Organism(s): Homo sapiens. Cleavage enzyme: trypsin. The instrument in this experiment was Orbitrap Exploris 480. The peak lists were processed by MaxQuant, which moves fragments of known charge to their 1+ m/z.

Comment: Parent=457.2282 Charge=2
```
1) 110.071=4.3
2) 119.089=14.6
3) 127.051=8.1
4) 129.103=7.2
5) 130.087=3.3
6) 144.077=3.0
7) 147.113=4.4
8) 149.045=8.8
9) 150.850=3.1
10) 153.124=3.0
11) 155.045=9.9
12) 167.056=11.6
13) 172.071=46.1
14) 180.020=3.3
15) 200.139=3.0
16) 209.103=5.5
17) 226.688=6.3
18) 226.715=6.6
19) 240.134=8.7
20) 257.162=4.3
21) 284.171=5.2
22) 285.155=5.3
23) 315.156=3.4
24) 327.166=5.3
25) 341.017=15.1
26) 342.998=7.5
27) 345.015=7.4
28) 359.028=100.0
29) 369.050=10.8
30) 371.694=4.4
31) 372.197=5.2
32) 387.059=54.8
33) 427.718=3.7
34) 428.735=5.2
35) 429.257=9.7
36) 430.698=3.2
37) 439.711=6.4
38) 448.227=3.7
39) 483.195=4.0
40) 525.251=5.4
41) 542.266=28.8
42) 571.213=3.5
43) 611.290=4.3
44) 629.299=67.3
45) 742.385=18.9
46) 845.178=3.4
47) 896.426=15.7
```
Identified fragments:
* 147.113 = y1
* 284.171 = y2
* 542.266 = y5
* 629.299 = y6
* 315.156 = y6++
* 742.385 = y7
* 371.694 = y7++
* 172.071 = b2
* 285.155 = b3
* 129.103 = y1-H2O
* 130.087 = y1-NH3
* 611.290 = y6-H2O
* 155.045 = b2-NH3
* 144.077 = a2
* 257.162 = a3
* 110.071 = imm H
Peptide matches:
- GNLSGNSHK, confident
Chemical formula: C36H60N14O14
Calculated mass: 912.4413 Da
Error: +0.6 ppm
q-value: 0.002
Species: Homo sapiens
Neutral mass: 912.442 Da
Stretches of unproven order: G1-N2, G5-S7